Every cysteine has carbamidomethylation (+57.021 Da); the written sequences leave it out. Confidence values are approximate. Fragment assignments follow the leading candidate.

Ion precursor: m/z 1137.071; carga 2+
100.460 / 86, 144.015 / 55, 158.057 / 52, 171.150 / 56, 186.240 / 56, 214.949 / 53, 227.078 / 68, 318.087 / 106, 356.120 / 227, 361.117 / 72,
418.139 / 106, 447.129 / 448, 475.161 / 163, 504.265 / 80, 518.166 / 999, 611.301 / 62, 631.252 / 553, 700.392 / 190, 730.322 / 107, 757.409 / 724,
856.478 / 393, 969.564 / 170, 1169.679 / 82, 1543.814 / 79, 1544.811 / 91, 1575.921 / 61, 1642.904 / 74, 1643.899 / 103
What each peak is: 504.265 y4 | 700.392 y6 +PV | 757.409 y7 +G | 856.478 y8 +V | 969.564 y9 +L | 1169.679 y11 +SL | 1543.814 y15 | 1642.904 y16 +V | 158.057 b2 +[+43.0058]-GG | 318.087 b3 +C | 447.129 b4 +E | 518.166 b5 +A | 631.252 b6 +I | 730.322 b7 +V | 361.117 CEA internal | 418.139 GCEA internal | 1544.811 y15 isotope | 1643.899 y16 isotope
Best candidate: [+43.0058]-GGCEAIVDTGTSLLVGPVEEVK
Match probability: 0.90
Other candidates: n/a
Mods: carbamylation on the N-terminus | Molecular formula: C96H161N25O36S | Monoisotopic mass: 2272.1257 Da | Bond coverage: 12 of 21 | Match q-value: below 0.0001 | Observed mass: 2272.127 Da

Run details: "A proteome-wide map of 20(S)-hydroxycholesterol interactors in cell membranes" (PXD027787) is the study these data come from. Source species: Mus musculus. Recorded for this sample: strain: NIH3T3; material: cell lysate; extract: biotinylated 20(S)-hydroxycholesterol probe pulldown. The proteins underwent trypsin digestion. Precursors were fragmented using HCD.